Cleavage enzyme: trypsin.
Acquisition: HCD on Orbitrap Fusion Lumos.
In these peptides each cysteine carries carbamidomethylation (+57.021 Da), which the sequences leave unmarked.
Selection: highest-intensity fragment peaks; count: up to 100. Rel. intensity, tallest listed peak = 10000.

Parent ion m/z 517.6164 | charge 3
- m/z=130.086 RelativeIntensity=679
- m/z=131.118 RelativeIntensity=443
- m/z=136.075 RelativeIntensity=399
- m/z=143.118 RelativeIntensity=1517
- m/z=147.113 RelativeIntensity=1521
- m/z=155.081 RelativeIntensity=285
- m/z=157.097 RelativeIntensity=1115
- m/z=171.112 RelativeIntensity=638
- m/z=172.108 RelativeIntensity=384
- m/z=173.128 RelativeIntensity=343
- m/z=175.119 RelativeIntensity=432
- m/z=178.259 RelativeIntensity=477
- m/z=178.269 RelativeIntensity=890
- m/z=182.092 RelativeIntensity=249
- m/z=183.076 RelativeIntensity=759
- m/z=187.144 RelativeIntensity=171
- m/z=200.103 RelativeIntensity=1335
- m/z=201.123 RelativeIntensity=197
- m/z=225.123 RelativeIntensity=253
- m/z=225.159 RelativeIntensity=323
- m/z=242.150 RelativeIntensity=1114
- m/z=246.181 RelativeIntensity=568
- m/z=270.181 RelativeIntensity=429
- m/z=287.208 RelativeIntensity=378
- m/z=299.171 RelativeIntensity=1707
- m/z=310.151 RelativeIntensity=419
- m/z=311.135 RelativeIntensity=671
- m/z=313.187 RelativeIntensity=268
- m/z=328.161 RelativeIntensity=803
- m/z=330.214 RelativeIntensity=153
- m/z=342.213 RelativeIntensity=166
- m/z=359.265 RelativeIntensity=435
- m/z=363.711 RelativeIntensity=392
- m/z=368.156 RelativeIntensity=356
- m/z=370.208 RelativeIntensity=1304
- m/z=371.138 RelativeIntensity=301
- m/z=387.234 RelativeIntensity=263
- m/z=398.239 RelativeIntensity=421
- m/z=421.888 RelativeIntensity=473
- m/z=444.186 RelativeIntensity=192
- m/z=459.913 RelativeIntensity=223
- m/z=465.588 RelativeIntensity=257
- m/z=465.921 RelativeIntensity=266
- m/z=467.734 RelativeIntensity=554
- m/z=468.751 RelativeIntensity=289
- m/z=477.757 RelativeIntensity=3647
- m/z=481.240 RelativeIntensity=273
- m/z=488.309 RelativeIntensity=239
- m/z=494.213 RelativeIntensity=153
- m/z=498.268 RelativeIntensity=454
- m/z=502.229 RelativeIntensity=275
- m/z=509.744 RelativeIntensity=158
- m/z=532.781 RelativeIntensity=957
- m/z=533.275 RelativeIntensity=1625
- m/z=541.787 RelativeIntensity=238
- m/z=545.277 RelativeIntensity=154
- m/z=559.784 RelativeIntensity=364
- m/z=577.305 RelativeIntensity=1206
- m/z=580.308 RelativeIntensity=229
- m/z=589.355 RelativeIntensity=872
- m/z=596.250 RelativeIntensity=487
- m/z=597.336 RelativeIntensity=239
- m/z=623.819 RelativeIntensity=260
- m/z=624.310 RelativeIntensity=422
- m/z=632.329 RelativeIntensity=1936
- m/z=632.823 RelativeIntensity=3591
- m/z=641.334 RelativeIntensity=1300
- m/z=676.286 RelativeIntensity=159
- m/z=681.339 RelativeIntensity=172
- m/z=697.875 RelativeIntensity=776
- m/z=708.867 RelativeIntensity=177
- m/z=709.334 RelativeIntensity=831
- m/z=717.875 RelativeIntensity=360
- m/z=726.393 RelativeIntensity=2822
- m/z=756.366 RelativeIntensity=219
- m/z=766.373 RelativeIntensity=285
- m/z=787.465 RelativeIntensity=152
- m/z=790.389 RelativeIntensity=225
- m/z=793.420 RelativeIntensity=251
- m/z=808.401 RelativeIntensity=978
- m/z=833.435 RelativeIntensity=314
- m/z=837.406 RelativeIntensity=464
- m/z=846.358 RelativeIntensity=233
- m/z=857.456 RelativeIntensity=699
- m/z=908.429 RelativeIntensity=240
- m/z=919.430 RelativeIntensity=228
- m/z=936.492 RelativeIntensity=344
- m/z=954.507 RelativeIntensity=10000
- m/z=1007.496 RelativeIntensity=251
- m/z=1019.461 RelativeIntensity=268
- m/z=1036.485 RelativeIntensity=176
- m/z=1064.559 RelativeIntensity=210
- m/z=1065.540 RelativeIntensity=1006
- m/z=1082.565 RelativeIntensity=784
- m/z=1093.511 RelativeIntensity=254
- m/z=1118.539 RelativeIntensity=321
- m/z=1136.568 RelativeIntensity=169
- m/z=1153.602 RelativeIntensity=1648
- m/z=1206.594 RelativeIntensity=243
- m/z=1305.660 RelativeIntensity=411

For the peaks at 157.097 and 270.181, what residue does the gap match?
It works out to 113.084, which fits leucine or isoleucine (L/I) (residue mass 113.084).

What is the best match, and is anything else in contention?
VGLQAQPMHTELVK
Confidence: 99%

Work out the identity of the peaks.
147.113: y1 +K, 246.181: y2 +V, 359.265: y3 +L, 488.309: y4 +E, 589.355: y5 +T, 363.711: y6²⁺ +H, 857.456: y7 +M, 954.507: y8 +P, 477.757: y8²⁺, 1082.565: y9 +Q, 541.787: y9²⁺, 1153.602: y10 +A, 577.305: y10²⁺, 641.334: y11²⁺ +Q, 697.875: y12²⁺ +L, 465.588: y12³⁺, 726.393: y13²⁺ +G, 157.097: b2 +VG, 270.181: b3 +L, 398.239: b4 +Q, 597.336: b6 +AQ, 1305.660: b12, 130.086: y1-NH3, 936.492: y8-H2O, 468.751: y8-H2O²⁺, 1064.559: y9-H2O, 1065.540: y9-NH3, 532.781: y9-H2O²⁺, 533.275: y9-NH3²⁺, 1136.568: y10-NH3, 632.329: y11-H2O²⁺, 632.823: y11-NH3²⁺, 717.875: y13-NH3²⁺, 580.308: b6-NH3, 808.401: b8-NH3, 143.118: GL-CO internal, 171.112: GL internal, 172.108: QA-CO internal, 200.103: QA internal, 242.150: LQ internal, 299.171: GLQ internal, 313.187: LQA internal, 328.161: QAQ internal, 368.156: HTE internal, 370.208: GLQA internal, 481.240: HTEL internal, 596.250: PMHTE internal, 709.334: PMHTEL internal, 465.921: y12³⁺ 13C